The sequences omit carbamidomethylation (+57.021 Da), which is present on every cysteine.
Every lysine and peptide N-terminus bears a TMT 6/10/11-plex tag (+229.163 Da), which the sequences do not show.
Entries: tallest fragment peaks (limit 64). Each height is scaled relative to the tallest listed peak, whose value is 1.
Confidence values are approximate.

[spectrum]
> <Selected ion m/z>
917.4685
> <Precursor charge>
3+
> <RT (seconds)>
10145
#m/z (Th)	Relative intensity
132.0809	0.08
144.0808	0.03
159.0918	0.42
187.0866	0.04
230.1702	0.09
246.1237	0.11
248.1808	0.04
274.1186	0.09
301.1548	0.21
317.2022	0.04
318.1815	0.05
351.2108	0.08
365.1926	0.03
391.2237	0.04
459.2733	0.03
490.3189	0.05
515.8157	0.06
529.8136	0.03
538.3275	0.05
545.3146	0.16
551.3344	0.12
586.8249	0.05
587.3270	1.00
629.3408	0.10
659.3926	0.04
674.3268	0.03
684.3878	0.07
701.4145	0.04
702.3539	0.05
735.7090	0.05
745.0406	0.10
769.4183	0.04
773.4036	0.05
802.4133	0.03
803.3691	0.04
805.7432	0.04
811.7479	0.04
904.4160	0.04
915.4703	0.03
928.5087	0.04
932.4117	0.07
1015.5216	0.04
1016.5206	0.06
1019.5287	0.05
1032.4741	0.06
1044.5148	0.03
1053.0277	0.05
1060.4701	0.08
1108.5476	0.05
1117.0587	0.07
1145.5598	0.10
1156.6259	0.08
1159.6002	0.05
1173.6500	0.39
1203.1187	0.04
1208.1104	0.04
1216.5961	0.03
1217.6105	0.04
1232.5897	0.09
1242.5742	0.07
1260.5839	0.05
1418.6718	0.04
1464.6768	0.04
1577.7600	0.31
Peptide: SIDRPFIDPQRYEEEQLSWL
Estimated probability: 90%
Mods: only the fixed ones
Molecular formula: C122[13C]4H189N30[15N]O38
Mass error: -2.8 ppm
Matched intensity: 61%
Cleavages seen: 8 of 19
From protein: Vacuolar protein sorting-associated protein 18 homolog (VPS18, Q9P253)
Protein positions: 954-973
Observed mass: 2749.384 Da
Stretches of unproven order: I2-D3, P5-I7, P9-E15, L17-S18, W19-L20
Fragment matches:
  159.0918 Imm-W
  230.1702 whole tag
  246.1237 int(SW-CO)
  274.1186 int(SW)
  317.2022 b1
  318.1815 y2
  351.2108 b4++
  391.2237 b5-NH3++
  529.8136 b7++
  545.3146 b3
  587.3270 b8++
  674.3268 int(PQRYE)
  684.3878 b4-NH3
  701.4145 b4
  769.4183 b11-NH3++
  803.3691 int(PQRYEE)
  915.4703 b13-NH3++
  928.5087 b6-NH3
  1044.5148 b15-NH3++
  1053.0277 b15++
  1108.5476 b16-NH3++
  1117.0587 b16++
  1156.6259 b8-NH3
  1173.6500 b8
  1208.1104 b18-H2O++
  1217.6105 y19++
  1577.7600 y12

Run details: Sample from Homo sapiens. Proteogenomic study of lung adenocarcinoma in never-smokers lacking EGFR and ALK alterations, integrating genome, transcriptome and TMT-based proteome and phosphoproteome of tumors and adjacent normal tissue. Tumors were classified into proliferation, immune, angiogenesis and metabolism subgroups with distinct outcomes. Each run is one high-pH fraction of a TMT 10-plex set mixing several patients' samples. Proteins were digested with trypsin. Instrument used: Q Exactive. Fragmentation used: HCD.